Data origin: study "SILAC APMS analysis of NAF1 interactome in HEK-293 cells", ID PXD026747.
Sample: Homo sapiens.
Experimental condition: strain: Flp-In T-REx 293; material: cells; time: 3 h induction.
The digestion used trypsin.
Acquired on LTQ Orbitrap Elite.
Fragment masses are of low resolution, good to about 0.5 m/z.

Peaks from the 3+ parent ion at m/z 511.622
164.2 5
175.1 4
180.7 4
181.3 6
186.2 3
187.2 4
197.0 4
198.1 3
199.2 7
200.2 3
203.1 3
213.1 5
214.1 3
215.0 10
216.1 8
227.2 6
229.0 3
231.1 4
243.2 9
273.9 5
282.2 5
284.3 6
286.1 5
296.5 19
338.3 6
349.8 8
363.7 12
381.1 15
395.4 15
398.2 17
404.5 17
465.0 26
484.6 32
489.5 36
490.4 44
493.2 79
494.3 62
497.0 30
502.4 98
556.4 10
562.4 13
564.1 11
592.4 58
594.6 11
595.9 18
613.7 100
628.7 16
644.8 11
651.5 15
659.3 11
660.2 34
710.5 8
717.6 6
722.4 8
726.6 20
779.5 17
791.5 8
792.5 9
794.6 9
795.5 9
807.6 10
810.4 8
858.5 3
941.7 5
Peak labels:
- 181.3: y1 +R[Label:13C(6)]
- 592.4: y4 +PQW
- 807.6: y6 +SQ
- 404.5: y6(2+)
- 489.5: y8(2+) +GI
- 710.5: y12(2+)
- 227.2: b2 +LL
- 556.4: b5 +DTI
- 613.7: b6 +G
- 726.6: b7 +I
- 363.7: b7(2+)
- 941.7: b9 +SQ
- 164.2: y1-NH3
- 395.4: y6-H2O(2+)
- 795.5: b8-H2O
- 199.2: a2
Peptide: LLDTIGISQPQWR[Label:13C(6)], probability 98%
Mods: a heavy SILAC label on R13; Molecular formula: C63[13C]6H111N19O20; Calculated monoisotopic mass: 1531.8454 Da; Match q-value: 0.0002; From protein: Multifunctional protein CAD (CAD, P27708); Precursor neutral mass: 1531.844 Da; Residues the ladder does not order: D3-I5, S8-Q9, P10-W12